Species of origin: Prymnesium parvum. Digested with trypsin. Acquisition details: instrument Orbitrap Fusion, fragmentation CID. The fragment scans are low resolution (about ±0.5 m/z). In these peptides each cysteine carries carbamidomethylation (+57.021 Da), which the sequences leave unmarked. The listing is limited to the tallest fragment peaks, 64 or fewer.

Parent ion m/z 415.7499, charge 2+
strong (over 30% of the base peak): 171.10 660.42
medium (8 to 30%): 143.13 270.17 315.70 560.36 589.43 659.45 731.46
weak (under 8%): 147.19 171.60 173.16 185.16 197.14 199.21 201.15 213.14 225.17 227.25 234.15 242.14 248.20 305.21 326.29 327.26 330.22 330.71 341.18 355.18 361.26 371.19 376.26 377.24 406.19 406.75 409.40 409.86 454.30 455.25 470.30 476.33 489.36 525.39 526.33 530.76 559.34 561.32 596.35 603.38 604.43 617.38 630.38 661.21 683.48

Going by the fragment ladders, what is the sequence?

In neutral form, the 2+ precursor at m/z 415.7499 has a mass of 829.485 Da.

y ladder, starting at 19.018 for water plus a proton, read from the C-terminus:
y 361.26: +342.24 = a gap that may be R + W (this step gives no order)
y 476.33: +115.07 = D
y 589.43: +113.10 = L/I
y 660.42: +70.99 = A
y 731.46: +71.04 = A
Subtract the last y ion from the whole peptide (MH+): 99.03 = V

b ions: N-terminus first, starting mass one proton (1.007):
b2 171.10: +170.09 = a gap that may be A + V, or G + L/I (this step gives no order)
b3 242.14: +71.04 = A

These singly charged ions give only part of the sequence: VAALD[342.24 Da]. I and L are not distinguished.

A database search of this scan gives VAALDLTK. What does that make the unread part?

Gap 342.24 -> LTK (342.227)
Total: 829.491 Da calculated, 829.485 Da from the precursor.

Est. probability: 99%
Matched peaks: 143.13 (a(2)+), 171.10 (b(2)+), 225.17 (b(3)-NH3+), 242.14 (b(3)+), 330.71 (y(6)++), 361.26 (y(3)+), 406.75 (parent-H2O++), 476.33 (y(4)+), 589.43 (y(5)+), 660.42 (y(6)+), 731.46 (y(7)+)